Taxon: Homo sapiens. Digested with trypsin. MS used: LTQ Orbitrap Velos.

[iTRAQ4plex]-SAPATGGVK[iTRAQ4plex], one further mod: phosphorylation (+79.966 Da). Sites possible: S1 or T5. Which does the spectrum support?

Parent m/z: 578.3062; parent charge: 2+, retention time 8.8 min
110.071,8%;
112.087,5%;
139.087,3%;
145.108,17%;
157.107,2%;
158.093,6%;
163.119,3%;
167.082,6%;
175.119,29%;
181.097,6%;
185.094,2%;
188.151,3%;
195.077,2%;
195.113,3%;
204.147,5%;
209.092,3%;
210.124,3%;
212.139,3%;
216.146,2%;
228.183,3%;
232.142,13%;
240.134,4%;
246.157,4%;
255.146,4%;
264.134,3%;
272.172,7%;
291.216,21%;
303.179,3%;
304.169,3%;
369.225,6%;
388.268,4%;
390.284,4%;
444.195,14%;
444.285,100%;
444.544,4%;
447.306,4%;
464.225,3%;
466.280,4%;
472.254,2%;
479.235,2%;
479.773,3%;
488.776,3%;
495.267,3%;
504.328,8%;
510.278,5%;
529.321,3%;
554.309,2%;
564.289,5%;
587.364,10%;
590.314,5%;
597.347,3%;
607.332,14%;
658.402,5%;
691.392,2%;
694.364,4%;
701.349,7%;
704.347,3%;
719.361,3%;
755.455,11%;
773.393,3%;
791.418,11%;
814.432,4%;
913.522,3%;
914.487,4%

The modification lies on T5, hence [iTRAQ4plex]-SAPAT[Phospho]GGVK[iTRAQ4plex]. ion(s): b1 at 232.142 and b2 at 303.179 | fits: T5 | does not fit: S1.

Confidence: 0.99
Matched peaks: 291.216 y1, 232.142 b1, 755.455 y7-H3PO4, 587.364 y5-H3PO4, 504.328 y4, 658.402 y6-H3PO4, 204.147 a1, 447.306 y3, 390.284 y2, 303.179 b2, 529.321 precursor-H3PO4++, 554.309 b5-H3PO4